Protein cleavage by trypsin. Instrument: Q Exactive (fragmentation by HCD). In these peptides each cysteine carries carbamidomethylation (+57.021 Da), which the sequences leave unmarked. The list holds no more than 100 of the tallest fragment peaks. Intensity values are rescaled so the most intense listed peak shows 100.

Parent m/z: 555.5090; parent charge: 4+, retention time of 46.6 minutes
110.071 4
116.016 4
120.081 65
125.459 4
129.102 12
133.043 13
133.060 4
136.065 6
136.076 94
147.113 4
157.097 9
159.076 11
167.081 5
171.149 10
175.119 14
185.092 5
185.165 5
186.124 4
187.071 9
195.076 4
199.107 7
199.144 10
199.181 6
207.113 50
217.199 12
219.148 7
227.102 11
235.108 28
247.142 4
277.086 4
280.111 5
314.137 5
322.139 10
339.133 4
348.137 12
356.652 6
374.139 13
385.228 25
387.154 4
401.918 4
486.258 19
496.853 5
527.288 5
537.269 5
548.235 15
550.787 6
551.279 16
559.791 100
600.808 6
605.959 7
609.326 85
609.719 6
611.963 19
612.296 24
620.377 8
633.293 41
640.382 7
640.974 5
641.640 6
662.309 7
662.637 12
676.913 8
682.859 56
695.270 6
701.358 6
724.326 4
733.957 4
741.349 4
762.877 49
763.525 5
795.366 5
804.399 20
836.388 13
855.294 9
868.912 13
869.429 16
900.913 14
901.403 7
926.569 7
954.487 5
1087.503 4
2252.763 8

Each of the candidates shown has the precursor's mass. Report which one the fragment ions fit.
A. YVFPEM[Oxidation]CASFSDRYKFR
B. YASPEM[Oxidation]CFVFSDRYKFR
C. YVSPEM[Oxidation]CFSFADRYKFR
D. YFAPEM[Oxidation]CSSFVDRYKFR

Answer: B
b and y ions with a match: 4 for A, 16 for B, 2 for C and 3 for D.

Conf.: 99%
Fragment ions: y8²⁺ 559.79, imm. Y 136.08, y9²⁺ 609.33, imm. F 120.08, y10²⁺ 682.86, a2 207.11, y11²⁺ 762.88, y14³⁺ 633.29, b2 235.11, y5²⁺ 385.23, y7²⁺ 486.26, y8-NH3²⁺ 551.28, b5 548.24, y1 175.12, y13²⁺ 900.91, imm. C(cam) 133.04, y12²⁺ 836.39, internal PEM[Oxidation] 374.14, y13-CH4SO²⁺ 868.91, internal AS 159.08, internal PE 227.10, b3 322.14, b7 855.29, internal SP-CO 157.10, internal FV-CO 219.15, internal PE-CO 199.11, y15³⁺ 662.31, y9-NH3²⁺ 600.81, y8-H2O²⁺ 550.79, b6 695.27, internal SP 185.09, internal SPE 314.14, y7-NH3 954.49, internal SP-H2O 167.08, internal EM[Oxidation] 277.09, internal FV 247.14